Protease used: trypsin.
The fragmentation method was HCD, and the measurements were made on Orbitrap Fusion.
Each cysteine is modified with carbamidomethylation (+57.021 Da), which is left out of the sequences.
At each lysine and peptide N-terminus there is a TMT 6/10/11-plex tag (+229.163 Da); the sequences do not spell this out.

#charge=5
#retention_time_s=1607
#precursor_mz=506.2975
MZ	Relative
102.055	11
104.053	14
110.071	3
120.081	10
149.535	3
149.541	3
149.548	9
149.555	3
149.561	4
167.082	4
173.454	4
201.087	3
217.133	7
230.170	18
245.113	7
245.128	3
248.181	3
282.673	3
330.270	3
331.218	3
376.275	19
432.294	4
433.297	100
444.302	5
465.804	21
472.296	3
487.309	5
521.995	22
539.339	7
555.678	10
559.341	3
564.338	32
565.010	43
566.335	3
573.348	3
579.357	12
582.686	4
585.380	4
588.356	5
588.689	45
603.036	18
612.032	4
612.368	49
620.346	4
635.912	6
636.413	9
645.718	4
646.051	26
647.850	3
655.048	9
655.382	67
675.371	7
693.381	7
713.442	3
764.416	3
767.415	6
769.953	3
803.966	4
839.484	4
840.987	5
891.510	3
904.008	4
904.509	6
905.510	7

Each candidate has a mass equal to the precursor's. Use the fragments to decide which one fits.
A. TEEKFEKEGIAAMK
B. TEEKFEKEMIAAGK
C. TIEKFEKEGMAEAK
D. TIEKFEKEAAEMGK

D: TIEKFEKEAAEMGK.

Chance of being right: 0.99
Peak assignments:
  376.275 y(1) +K
  433.297 y(2) +G
  564.338 y(3) +M
  282.673 y(3)++
  693.381 y(4) +E
  764.416 y(5) +A
  331.218 b(1) +T
  444.302 b(2) +I
  573.348 b(3) +E
  465.804 b(4)++ +K
  539.339 b(5)++ +F
  521.995 b(7)+++ +EK
  565.010 b(8)+++ +E
  588.689 b(9)+++ +A
  612.368 b(10)+++ +A
  655.382 b(11)+++ +E
  675.371 y(4)-H2O
  201.087 int(EA)
  487.309 int(EK)
  102.055 imm E
  104.053 imm M
  120.081 imm F
  230.170 intact tag